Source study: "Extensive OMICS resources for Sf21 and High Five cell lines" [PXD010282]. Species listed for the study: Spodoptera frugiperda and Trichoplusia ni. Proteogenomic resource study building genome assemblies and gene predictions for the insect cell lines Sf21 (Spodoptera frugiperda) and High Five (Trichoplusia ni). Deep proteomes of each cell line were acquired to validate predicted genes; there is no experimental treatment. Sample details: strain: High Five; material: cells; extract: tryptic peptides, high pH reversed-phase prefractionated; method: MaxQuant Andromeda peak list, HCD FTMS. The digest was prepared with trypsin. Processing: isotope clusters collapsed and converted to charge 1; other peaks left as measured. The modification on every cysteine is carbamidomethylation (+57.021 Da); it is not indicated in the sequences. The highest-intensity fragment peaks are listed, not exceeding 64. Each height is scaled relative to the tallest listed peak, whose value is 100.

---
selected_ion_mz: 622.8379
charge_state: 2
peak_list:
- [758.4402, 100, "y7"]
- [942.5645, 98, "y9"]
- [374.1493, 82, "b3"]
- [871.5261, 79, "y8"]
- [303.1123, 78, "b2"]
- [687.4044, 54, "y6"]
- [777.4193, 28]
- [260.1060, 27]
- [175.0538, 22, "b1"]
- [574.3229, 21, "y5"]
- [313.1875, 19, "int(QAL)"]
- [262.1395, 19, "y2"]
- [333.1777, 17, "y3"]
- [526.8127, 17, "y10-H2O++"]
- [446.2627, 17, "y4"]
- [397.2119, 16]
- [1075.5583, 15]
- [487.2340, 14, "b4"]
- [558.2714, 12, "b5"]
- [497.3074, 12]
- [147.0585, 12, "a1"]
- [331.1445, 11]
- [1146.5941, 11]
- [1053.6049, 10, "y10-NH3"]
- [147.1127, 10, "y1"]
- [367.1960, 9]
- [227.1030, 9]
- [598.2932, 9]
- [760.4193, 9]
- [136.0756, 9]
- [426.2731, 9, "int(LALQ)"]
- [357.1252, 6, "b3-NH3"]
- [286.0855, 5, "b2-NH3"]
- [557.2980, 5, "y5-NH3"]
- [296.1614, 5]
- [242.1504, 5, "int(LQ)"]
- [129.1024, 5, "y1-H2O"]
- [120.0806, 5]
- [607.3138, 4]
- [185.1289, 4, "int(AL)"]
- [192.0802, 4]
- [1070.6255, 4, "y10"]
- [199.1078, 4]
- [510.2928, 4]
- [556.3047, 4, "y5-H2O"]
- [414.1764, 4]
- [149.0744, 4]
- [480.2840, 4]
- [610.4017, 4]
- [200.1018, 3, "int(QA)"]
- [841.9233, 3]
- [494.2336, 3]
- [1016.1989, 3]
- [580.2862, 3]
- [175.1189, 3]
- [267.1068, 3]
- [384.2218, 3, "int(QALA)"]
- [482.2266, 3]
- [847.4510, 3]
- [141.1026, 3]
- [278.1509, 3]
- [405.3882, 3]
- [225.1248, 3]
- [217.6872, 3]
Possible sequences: {"(carb)-MQALALQLADK": "fairly confident, 90%"}
Modified residues: carbamylation on the N-terminus; Theoretical neutral mass: 1243.6595 Da; Mass error: +1.4 ppm; Intensity explained: 75%; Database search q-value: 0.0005; Order not fixed by the main ion series: none